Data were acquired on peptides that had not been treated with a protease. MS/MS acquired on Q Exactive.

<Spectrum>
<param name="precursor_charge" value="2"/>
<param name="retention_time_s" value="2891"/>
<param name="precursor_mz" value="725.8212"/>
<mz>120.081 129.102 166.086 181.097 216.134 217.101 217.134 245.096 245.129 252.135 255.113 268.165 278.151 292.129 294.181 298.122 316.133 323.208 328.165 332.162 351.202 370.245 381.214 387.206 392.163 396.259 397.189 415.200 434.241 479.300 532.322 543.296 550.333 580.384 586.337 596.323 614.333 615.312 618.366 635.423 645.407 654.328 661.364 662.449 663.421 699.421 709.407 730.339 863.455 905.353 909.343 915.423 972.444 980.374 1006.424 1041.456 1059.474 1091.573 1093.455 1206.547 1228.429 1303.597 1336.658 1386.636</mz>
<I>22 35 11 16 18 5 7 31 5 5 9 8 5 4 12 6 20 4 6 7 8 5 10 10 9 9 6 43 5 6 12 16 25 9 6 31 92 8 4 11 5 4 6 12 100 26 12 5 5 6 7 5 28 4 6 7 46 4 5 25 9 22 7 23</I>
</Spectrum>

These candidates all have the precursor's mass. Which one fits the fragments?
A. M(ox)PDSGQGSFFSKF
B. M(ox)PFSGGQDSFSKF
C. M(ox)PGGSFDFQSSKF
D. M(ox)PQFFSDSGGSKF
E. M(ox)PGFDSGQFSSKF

M(ox)PFSGGQDSFSKF, choice B. Number of matched b and y ions: 6 for A, 12 for B, 6 for C, 6 for D and 7 for E.

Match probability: 0.99
Identified fragments: 166.09 y1 | 294.18 y2 | 381.21 y3 | 615.31 y5 | 730.34 y6 | 915.42 y8 | 972.44 y9 | 1059.47 y10 | 1206.55 y11 | 1303.60 y12 | 245.10 b2 | 392.16 b3 | 1041.46 y10-H2O | 181.10 b2-CH4SO | 328.17 b3-CH4SO | 415.20 b4-CH4SO | 905.35 b9-H2O | 1006.42 b10-CH4SO | 1093.46 b11-CH4SO | 217.10 a2 | 292.13 int. FSG | 332.16 int. PFS | 120.08 immonium F